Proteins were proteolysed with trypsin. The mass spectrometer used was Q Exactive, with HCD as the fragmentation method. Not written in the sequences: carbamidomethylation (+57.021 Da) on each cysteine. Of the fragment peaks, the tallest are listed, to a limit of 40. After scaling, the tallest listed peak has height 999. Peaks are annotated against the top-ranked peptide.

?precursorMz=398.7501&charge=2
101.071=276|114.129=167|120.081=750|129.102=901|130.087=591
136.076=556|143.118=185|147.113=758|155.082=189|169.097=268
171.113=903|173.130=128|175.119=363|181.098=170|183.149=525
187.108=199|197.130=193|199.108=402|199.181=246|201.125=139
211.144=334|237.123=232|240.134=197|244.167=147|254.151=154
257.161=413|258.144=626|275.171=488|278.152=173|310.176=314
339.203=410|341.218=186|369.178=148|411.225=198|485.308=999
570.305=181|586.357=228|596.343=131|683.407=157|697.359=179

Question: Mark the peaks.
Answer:
m/z 147.113: y1 +K
m/z 275.171: y2 +Q
m/z 485.308: y4 +PI
m/z 586.357: y5 +T
m/z 683.407: y6 +P
m/z 211.144: b2 +IP
m/z 129.102: y1-H2O
m/z 130.087: y1-NH3
m/z 257.161: y2-H2O
m/z 258.144: y2-NH3
m/z 183.149: a2
m/z 339.203: PIQ internal
m/z 101.071: imm(Q)

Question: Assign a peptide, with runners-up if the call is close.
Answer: IPTPIQK (99%)